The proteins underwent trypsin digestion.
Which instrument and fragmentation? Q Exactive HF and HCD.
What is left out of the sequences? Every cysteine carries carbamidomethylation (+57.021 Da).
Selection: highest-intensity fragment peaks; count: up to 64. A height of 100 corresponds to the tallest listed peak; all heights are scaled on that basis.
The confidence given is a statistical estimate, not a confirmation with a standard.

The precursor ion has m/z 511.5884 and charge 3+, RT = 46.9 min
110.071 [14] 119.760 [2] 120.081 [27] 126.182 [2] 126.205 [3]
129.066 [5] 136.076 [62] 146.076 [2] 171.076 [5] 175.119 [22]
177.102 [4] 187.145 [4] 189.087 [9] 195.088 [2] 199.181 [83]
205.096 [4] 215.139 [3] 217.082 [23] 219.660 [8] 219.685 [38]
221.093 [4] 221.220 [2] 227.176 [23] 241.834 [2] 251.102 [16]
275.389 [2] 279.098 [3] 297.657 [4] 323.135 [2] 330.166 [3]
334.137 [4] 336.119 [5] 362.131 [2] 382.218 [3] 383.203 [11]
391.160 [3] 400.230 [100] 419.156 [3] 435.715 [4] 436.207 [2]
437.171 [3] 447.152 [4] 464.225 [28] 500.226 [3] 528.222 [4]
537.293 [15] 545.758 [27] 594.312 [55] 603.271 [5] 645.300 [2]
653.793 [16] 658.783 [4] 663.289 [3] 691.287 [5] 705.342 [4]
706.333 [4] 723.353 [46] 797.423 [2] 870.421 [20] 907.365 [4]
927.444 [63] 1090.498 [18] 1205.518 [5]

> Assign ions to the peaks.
{"y1 +R": 175.119, "y3 +PQ": 400.230, "y4 +H": 537.293, "y5 +G": 594.312, "y5^2": 297.657, "y6 +E": 723.353, "y7 +F": 870.421, "y7^2": 435.715, "y8 +G": 927.444, "y8^2": 464.225, "y9 +Y": 1090.498, "y9^2": 545.758, "y10^2 +D": 603.271, "y11^2 +T": 653.793, "b2 +IL": 227.176, "y3-18": 382.218, "y3-17": 383.203, "y6-18": 705.342, "y6-17": 706.333, "a2": 199.181, "internal-GF-28": 177.102, "internal-LT-28": 187.145, "internal-TD-28": 189.087, "internal-GH": 195.088, "internal-GF": 205.096, "internal-LT": 215.139, "internal-TD": 217.082, "internal-YG": 221.093, "internal-DY-28": 251.102, "internal-DY": 279.098, "internal-LTD": 330.166, "internal-GFE": 334.137, "internal-DYG": 336.119, "internal-GFEG": 391.160, "imm H": 110.071, "imm F": 120.081, "imm Y": 136.076}

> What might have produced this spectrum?
ILTDYGFEGHPQR - 0.99

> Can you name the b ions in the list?
b2.

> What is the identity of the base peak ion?
The ion y3 gives the peak at m/z 400.230; it corresponds to the last 3 residues (PQR), charge 1+.